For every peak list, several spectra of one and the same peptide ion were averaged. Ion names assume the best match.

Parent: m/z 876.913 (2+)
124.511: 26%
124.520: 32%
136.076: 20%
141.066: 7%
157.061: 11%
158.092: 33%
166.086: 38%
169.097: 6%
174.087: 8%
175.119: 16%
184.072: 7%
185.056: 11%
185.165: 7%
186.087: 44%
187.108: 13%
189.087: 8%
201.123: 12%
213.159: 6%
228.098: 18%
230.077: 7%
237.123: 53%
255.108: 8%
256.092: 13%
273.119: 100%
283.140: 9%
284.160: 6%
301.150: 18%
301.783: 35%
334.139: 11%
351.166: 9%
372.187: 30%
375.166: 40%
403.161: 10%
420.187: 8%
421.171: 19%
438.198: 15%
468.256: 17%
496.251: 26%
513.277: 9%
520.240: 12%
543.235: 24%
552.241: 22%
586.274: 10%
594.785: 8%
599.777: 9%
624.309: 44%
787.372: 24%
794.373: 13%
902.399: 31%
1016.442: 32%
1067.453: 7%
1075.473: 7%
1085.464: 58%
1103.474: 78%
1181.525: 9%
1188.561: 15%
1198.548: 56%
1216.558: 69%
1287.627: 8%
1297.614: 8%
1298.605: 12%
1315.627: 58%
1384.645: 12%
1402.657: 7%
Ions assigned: 166.09 = y1+ | 237.12 = y2+ | 351.17 = y3+ | 438.20 = y4+ | 189.09 = b2+ | 496.25 = b5+ | 624.31 = b6+ | 787.37 = b7+ | 902.40 = b8+ | 1016.44 = b9+ | 1103.47 = b10+ | 552.24 = b10++ | 1216.56 = b11+ | 1315.63 = b12+ | 1402.66 = b13+ | 794.37 = b15++ | 334.14 = y3-NH3+ | 420.19 = y4-H2O+ | 421.17 = y4-NH3+ | 520.24 = y5-NH3+ | 284.16 = b3-H2O+ | 1085.46 = b10-H2O+ | 543.24 = b10-H2O++ | 1198.55 = b11-H2O+ | 599.78 = b11-H2O++ | 1297.61 = b12-H2O+ | 1298.61 = b12-NH3+ | 1384.65 = b13-H2O+ | 468.26 = a5+ | 1075.47 = a10+ | 1188.56 = a11+ | 1287.63 = a12+ | 158.09 = int(NA-CO) | 169.10 = int(VS-H2O) | 185.17 = int(LV-CO) | 186.09 = int(NA) | 187.11 = int(VS) | 201.12 = int(SL) | 213.16 = int(LV) | 230.08 = int(DN) | 255.11 = int(SNA-H2O) | 273.12 = int(SNA) | 283.14 = int(VSN-H2O) | 301.15 = int(VSN) | 372.19 = int(VSNA) | 136.08 = immonium Y
Peptide call: STLGHQYDNSLVSNAF
Posterior probability: 99%
PTMs: none
Formula: C76H113N21O27
Cleavages seen: 12 of 15
Protein match: Agmatinase (speB, P60651)
Protein positions: 2-17

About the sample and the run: Material from Escherichia coli was analysed. MS2 fragmentation method: HCD.